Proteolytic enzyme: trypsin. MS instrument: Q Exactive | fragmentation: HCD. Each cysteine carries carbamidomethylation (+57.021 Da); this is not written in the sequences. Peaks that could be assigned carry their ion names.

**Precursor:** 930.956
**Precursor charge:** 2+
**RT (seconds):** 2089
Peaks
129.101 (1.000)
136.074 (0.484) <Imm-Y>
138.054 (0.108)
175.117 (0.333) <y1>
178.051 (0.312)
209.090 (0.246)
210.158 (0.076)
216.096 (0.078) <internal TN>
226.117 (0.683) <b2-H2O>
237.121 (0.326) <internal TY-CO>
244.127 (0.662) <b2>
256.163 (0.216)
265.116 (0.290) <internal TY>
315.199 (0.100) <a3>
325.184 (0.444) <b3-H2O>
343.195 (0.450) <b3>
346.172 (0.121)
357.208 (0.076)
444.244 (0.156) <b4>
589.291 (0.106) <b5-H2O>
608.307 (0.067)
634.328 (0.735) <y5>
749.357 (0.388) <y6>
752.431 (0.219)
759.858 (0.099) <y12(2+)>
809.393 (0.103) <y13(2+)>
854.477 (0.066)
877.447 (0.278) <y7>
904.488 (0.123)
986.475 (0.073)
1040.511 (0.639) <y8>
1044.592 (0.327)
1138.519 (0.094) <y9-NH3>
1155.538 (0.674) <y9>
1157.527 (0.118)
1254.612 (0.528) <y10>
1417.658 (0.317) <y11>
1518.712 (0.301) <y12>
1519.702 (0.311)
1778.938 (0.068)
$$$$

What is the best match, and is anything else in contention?
DKVTYVDYKDTNMLR
Probability: 99%

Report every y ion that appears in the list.
y1, y5, y6, y7, y8, y9, y10, y11, y12 and y13.